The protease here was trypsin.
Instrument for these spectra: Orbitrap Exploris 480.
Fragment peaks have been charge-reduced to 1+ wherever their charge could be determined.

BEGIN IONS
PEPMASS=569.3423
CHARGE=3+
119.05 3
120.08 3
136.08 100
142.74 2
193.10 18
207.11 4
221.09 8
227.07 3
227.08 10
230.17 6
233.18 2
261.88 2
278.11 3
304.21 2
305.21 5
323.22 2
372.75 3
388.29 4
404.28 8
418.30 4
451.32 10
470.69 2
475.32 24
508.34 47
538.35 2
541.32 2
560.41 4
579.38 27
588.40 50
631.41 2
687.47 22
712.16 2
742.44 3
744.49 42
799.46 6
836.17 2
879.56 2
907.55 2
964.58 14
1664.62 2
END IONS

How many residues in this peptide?
The peptide has 11 residues.

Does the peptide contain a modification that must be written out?
Yes, this peptide carries a TMTpro tag on the N-terminus and a TMTpro tag on K11.

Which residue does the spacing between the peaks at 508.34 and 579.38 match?
Subtraction gives 71.04, which matches the residue mass of alanine (A) (71.04).

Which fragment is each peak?
451.32 -> y1, 508.34 -> y2, 579.38 -> y3, 742.44 -> y4, 799.46 -> y5, 404.28 -> b1, 475.32 -> b2, 588.40 -> b3, 687.47 -> b4, 744.49 -> b5, 907.55 -> b6, 964.58 -> b7, 560.41 -> a3, 879.56 -> a6, 193.10 -> int. GY-CO, 221.09 -> int. GY, 278.11 -> int. GYG, 136.08 -> Imm-Y, 305.21 -> cleaved tag

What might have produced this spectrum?
[TMTpro]-VALVGYGYAGK[TMTpro]
Posterior probability: 99%
Other contenders: none close